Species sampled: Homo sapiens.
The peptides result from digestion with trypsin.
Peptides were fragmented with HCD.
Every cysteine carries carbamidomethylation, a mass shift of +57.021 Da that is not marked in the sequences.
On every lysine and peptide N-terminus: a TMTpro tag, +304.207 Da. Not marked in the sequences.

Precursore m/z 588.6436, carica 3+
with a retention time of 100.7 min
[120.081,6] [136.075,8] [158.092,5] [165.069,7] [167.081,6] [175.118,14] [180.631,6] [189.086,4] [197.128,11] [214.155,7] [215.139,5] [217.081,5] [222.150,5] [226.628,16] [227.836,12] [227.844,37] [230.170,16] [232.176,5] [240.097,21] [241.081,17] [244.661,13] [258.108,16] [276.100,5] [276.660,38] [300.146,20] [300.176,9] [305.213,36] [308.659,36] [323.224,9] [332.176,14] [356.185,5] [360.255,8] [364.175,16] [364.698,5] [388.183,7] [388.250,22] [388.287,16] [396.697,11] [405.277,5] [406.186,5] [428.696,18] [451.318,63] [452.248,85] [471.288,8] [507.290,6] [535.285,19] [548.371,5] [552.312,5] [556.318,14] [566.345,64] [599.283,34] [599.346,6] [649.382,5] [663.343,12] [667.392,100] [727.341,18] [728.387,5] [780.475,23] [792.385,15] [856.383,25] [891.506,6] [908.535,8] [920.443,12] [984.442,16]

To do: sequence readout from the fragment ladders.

The precursor, m/z 588.6436 with charge state 3+, has neutral mass 1762.909 Da.

y series from the C-terminal end, starting value H2O + H+ (19.018):
y1 451.318: +432.300 = K(+304.21)
y2 566.345: +115.027 = D
y3 667.392: +101.047 = T
y4 780.475: +113.083 = L/I
y5 908.535: +128.060 = Q
From the end of the y ladder to the whole peptide (MH+): 855.38 = a gap that this step does not resolve

For the b series, read from the N-terminus and start from a proton (1.007):
b1 452.248: +451.241 = M(+15.99) with the terminal +304.21
b2 599.283: +147.035 = M(+15.99)
b3 727.341: +128.058 = Q
b4 856.383: +129.042 = E
b5 984.442: +128.059 = Q

Matched peptide: M[+15.9949]M[+15.9949]QEQITDK. Calculated mass: 1762.909 Da. The steps do not tell L from I, so the letters chosen there are not shown by the ladders.

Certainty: 99%
Ions assigned: 667.392: y3, 452.248: b1, 566.345: y2, 451.318: y1, 305.213: cleaved tag, 599.283: b2, 856.383: b4, 780.475: y4, 240.097: QE-H2O internal, 535.285: b2-CH4SO, 727.341: b3, 258.108: QE internal, 984.442: b5, 792.385: b4-CH4SO, 663.343: b3-CH4SO, 920.443: b5-CH4SO, 197.128: IT-H2O internal, 908.535: y5, 891.506: y5-NH3, 217.081: TD internal, 215.139: IT internal, 649.382: y3-H2O, 276.100: M[+15.9949]Q internal, 189.086: TD-CO internal